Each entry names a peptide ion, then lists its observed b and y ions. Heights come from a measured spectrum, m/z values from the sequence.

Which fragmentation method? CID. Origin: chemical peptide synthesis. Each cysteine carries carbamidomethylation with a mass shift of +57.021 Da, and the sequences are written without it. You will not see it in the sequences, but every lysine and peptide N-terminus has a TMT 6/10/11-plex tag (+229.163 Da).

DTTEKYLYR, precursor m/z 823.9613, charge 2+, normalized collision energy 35
1472.804/10 "b8";
1302.725/9 "y8";
1201.678/3 "y7";
1100.630/3 "y6";
1033.593/4 "b5";
971.588/16 "y5";
736.906/15 "b8++";
676.335/16 "b4";
655.374/13 "b7++";
651.866/100 "y8++";
614.330/12 "y4";
601.343/5 "y7++";
598.832/7 "b6++";
550.819/2 "y6++";
547.292/4 "b3";
517.300/3 "b5++";
486.297/5 "y5++";
451.266/2 "y3";
446.245/2 "b2";
345.197/7 "b1"

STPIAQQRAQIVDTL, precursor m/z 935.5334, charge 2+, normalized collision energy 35
1553.865/2 "y14";
1452.817/8 "y13";
1310.738/1 "b10";
1242.680/4 "y11";
1171.643/2 "y10";
1111.642/1 "b8";
1043.584/1 "y9";
955.541/1 "b7";
915.526/1 "y8";
869.986/9 "b14++";
827.482/3 "b6";
819.462/100 "b13++";
761.949/9 "b12++";
712.415/11 "b11++";
699.424/3 "b5";
655.873/11 "b10++";
628.387/4 "b4";
556.325/2 "b8++";
418.250/4 "b2";
317.202/2 "b1"

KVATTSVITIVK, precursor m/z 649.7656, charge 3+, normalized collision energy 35
1258.813/2 "b8";
1190.756/1 "y9";
1145.729/5 "b7";
1089.708/1 "y8";
1046.661/2 "b6";
988.660/2 "y7";
901.628/6 "y6";
858.581/3 "b4";
802.560/40 "y5";
786.510/24 "b11++";
757.534/2 "b3";
736.976/33 "b10++";
689.476/68 "y4";
680.434/82 "b9++";
631.400/15 "y10++";
629.910/77 "b8++";
588.428/34 "y3";
587.428/4 "b1";
573.368/78 "b7++";
523.834/25 "b6++";
480.318/13 "b5++";
475.344/100 "y2";
429.794/4 "b4++";
379.270/6 "b3++";
376.276/34 "y1";
343.752/3 "b2++"

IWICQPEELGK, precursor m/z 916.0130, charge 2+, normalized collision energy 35
1488.772/13 "y10";
1455.750/4 "b10";
1398.729/4 "b9";
1302.693/14 "y9";
1285.645/10 "b8";
1189.608/37 "y8";
1156.602/7 "b7";
1029.578/14 "y7";
1027.560/2 "b6";
930.507/30 "b5";
901.519/100 "y6";
804.466/20 "y5";
802.448/30 "b4";
744.890/4 "y10++";
675.424/23 "y4";
642.418/42 "b3";
546.381/34 "y3";
529.334/68 "b2";
515.293/2 "y7++";
451.263/1 "y6++";
433.297/29 "y2";
402.737/2 "y5++";
376.276/20 "y1";
343.254/45 "b1"

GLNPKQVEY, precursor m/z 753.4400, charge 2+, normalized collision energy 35
1219.688/2 "y8";
1106.604/10 "y7";
1096.688/1 "b6";
992.561/25 "y6";
968.629/2 "b5";
895.509/2 "y5";
662.903/100 "b8++";
598.382/33 "b7++";
548.848/45 "b6++";
514.319/22 "b3";
496.784/1 "y6++";
484.818/13 "b5++";
400.276/7 "b2";
287.192/5 "b1"

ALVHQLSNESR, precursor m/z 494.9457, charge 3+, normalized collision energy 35
833.411/17 "y7";
778.477/2 "b5";
705.353/41 "y6";
654.859/2 "b10++";
650.419/30 "b4";
611.343/35 "b9++";
592.269/41 "y5";
546.822/6 "b8++";
513.360/38 "b3";
505.237/73 "y4";
446.284/31 "b6++";
417.209/9 "y7++";
414.291/7 "b2";
391.194/8 "y3";
389.742/100 "b5++";
325.713/21 "b4++";
296.638/1 "y5++";
262.151/33 "y2";
253.122/4 "y4++";
175.119/7 "y1"

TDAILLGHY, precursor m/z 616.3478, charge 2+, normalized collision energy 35
1050.615/1 "b8";
913.556/100 "b7";
901.478/2 "y8";
856.534/58 "b6";
786.451/9 "y7";
743.450/50 "b5";
715.414/4 "y6";
630.366/25 "b4";
602.330/18 "y5";
525.811/76 "b8++";
517.282/14 "b3";
489.246/15 "y4";
446.245/19 "b2";
393.729/2 "y7++";
376.162/24 "y3";
358.211/2 "y6++";
331.218/2 "b1";
319.140/24 "y2";
301.668/11 "y5++"

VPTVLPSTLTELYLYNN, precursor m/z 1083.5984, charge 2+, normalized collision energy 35
1920.093/3 "b15";
1837.958/21 "y16";
1757.030/28 "b14";
1643.946/38 "b13";
1639.858/2 "y14";
1540.789/24 "y13";
1480.882/37 "b12";
1427.705/42 "y12";
1367.798/33 "b11";
1243.620/1 "y10";
1238.756/12 "b10";
1142.573/3 "y9";
1137.708/20 "b9";
1029.489/10 "y8";
1024.624/19 "b8";
928.441/5 "y7";
923.576/3 "b7";
836.544/1 "b6";
799.398/15 "y6";
739.492/100 "b5";
686.314/15 "y5";
626.407/43 "b4";
527.339/6 "b3";
523.251/14 "y4";
410.167/10 "y3";
329.239/15 "b1"

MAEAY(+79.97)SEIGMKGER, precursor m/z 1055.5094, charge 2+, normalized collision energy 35
1935.900/22 "b13";
1806.857/3 "b12";
1749.836/29 "b11";
1678.771/4 "y12";
1549.728/37 "y11";
1478.691/16 "y10";
1392.578/16 "b10";
1261.537/16 "b9";
1235.661/36 "y9";
1204.516/52 "b8";
1148.630/21 "y8";
1091.432/48 "b7";
1019.587/80 "y7";
968.453/54 "b13++";
906.503/100 "y6";
903.932/3 "b12++";
875.357/59 "b5";
849.481/31 "y5";
775.368/7 "y11++";
739.849/4 "y10++";
718.441/37 "y4";
632.328/34 "b4";
618.334/1 "y9++";
561.290/65 "b3";
432.248/30 "b2";
361.211/40 "b1"